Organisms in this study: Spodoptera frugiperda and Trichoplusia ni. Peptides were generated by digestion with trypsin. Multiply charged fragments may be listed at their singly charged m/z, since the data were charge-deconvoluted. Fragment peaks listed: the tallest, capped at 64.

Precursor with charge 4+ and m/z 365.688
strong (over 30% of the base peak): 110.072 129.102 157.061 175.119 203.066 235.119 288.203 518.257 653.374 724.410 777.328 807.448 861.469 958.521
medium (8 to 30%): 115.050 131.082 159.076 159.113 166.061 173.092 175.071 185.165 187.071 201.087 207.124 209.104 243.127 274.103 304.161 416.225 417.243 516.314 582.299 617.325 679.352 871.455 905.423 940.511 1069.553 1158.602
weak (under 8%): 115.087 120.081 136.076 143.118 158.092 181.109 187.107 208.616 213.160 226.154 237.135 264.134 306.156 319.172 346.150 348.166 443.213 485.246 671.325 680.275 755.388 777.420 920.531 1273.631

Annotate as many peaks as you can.
110.072 is imm H | 158.092 is y1-NH3 | 159.076 is internal DA-CO | 159.113 is a2 | 173.092 is internal AE-CO | 175.071 is internal SD-CO | 175.119 is y1 | 181.109 is internal HA-CO | 187.071 is internal DA | 187.107 is b2 | 201.087 is internal AE | 203.066 is internal SD | 207.124 is internal PH-CO | 209.104 is internal HA | 235.119 is internal PH | 237.135 is internal HV | 274.103 is internal SDA | 288.203 is y2 | 306.156 is internal PHA | 417.243 is y3 | 443.213 is internal PHAH | 516.314 is y4 | 653.374 is y5 | 671.325 is internal PHAHVE | 724.410 is y6 | 861.469 is y7 | 940.511 is y8-H2O | 958.521 is y8 | 1069.553 is y9-H2O | 1158.602 is y10 | 1273.631 is y11

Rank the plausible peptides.
VSDAEPHAHVELR, probability 99%

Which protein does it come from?
E3 ubiquitin-protein ligase (LOC118262701, A0A9R0DUG3, Spodoptera frugiperda), residues 64 to 76.

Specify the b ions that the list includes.
b2.